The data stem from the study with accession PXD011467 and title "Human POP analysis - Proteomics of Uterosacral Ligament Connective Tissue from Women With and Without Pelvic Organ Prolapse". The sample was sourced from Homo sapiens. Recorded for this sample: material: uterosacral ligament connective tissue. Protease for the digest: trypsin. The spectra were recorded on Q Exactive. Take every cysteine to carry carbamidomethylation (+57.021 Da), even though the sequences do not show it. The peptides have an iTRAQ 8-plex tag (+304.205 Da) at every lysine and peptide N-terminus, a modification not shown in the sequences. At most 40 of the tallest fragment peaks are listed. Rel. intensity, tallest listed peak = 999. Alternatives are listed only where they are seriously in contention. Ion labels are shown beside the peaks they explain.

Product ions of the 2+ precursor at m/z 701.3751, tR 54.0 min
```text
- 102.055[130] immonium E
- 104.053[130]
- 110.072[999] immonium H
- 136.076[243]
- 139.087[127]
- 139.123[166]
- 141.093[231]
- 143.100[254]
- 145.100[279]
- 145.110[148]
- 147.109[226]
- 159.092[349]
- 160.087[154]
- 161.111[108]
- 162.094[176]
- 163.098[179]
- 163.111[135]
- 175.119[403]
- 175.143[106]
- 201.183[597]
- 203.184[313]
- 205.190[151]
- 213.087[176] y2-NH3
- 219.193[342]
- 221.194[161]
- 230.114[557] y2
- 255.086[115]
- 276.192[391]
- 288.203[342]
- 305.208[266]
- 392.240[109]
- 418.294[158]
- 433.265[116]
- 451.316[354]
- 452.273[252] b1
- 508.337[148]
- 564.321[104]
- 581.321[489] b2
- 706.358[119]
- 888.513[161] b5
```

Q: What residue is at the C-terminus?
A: Asparagine, written N.

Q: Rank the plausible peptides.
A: FEPPLFHPN, 95%

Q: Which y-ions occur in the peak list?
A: y2.

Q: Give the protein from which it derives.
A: SUMO-conjugating enzyme UBC9 (UBE2I, P63279), residues 77 to 85.

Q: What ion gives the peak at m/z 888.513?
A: The ion b5 accounts for m/z 888.513: the first 5 residues (FEPPL), charge 1+.